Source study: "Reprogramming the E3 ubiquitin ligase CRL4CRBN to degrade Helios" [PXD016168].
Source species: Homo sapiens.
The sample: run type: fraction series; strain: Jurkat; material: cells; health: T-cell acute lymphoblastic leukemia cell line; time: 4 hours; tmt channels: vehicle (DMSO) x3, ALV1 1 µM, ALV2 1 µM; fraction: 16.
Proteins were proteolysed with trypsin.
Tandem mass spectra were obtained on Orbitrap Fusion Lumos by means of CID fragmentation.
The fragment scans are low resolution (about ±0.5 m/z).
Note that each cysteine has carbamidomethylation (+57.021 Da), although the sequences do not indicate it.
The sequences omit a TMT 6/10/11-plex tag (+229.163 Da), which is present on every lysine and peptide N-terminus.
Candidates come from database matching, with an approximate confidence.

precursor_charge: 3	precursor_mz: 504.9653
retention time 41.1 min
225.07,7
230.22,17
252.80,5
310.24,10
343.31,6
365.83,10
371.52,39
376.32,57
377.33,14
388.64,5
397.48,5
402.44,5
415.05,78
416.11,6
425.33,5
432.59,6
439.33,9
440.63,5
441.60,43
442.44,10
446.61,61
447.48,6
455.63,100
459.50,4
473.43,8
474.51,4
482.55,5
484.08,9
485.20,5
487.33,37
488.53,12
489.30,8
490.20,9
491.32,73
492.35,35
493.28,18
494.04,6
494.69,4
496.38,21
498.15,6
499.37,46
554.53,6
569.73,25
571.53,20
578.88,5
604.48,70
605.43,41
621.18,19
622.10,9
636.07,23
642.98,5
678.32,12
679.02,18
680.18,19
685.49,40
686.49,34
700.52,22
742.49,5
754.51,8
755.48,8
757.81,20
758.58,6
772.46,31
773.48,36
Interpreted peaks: 343.31 [b1], 371.52 [y4(2+)], 376.32 [y1], 377.33 [y1 isotope], 415.05 [y5(2+)], 455.63 [b6(2+)], 491.32 [y2], 499.37 [parent-H2O(3+)], 604.48 [y3], 685.49 [b4], 754.51 [b5-H2O], 772.46 [b5]
ID: IVNESHLDK
Reliability: 0.99
Mods: only the fixed ones
Share of listed intensity explained: 43%
Bonds covered: 6 of 8
Protein's organism: Homo sapiens
Neutral mass: 1511.874 Da